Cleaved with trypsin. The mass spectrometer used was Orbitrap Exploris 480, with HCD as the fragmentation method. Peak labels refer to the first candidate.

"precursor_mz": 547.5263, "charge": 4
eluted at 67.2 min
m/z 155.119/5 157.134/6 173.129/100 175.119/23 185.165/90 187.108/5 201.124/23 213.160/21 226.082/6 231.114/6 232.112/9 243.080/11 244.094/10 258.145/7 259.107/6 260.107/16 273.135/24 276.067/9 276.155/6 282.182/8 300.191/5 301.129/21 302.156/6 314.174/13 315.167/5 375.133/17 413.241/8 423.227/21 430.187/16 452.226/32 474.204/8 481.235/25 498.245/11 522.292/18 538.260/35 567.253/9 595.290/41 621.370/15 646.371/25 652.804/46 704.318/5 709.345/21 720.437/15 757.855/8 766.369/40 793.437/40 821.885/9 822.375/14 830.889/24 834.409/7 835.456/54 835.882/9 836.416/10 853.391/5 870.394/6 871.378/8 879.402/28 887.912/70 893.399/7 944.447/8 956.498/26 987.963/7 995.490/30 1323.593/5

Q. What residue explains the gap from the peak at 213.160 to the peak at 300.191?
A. The step is 87.031; serine (S) has residue mass 87.032 and matches it.

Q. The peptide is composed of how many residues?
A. Number of residues: 18.

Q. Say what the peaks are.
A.
175.12 y1 +R
452.23 y3 +NY
567.25 y4 +D
704.32 y5 +H
481.24 y7^2 +RT
595.29 y9^2 +ID
652.80 y10^2 +D
709.35 y11^2 +L
766.37 y12^2 +N
830.89 y13^2 +E
887.91 y14^2 +N
944.45 y15^2 +L
987.96 y16^2 +S
213.16 b2 +LV
300.19 b3 +S
757.86 y12-NH3^2
821.89 y13-H2O^2
822.38 y13-NH3^2
879.40 y14-NH3^2
282.18 b3-H2O
185.17 a2
173.13 int(SL-CO)
187.11 int(VS)
201.12 int(SL)
226.08 int(NE-H2O)
244.09 int(NE)
315.17 int(SLN)

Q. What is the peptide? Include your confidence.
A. {"LVSLNENLDIDRTHDNYR": 0.99}

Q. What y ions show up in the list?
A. y1, y3, y4, y5, y7, y9, y10, y11, y12, y13, y14, y15 and y16.